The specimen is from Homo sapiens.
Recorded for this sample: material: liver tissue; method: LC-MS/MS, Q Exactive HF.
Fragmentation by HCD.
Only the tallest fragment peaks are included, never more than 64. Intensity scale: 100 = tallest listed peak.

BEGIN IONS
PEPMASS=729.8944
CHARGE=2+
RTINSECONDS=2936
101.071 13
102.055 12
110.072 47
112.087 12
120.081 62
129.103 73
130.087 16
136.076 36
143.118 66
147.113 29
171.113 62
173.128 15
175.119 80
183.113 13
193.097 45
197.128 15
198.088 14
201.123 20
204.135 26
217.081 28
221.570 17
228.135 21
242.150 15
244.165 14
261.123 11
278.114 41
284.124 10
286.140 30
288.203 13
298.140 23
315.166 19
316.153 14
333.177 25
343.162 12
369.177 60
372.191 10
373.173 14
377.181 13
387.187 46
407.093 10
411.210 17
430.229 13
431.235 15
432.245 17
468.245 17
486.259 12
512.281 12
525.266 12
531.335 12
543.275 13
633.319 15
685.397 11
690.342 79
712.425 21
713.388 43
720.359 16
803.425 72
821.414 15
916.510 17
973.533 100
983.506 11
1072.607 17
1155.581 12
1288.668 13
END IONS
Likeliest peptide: AVDTVGILGSNVEGK
Estimated probability: 0.99
Calculated mass: 1457.7726 Da
Precursor mass error: +1.1 ppm
Protein: 26S proteasome non-ATPase regulatory subunit 5 (PSMD5, Q16401)
Position in protein: 315-329
Order not shown by the fragments: A1-V2, S10-N11
Matched peaks:
imm. E: 102.06
y1-H2O: 129.10
y1-NH3: 130.09
a2: 143.12
y1: 147.11
b2: 171.11
int. TV-CO: 173.13
int. TV-H2O: 183.11
int. TV: 201.12
y2: 204.14
int. DT: 217.08
b3: 286.14
y3-H2O: 315.17
y3-NH3: 316.15
y3: 333.18
int. NVE: 343.16
b4-H2O: 369.18
int. LGSN: 372.19
int. DTVG: 373.17
b4: 387.19
y4: 432.25
b5-H2O: 468.25
b5: 486.26
b6-H2O: 525.27
b6: 543.28
y6: 633.32
y7: 690.34
y8: 803.43
y9: 916.51
y10: 973.53
y11: 1072.61
y13: 1288.67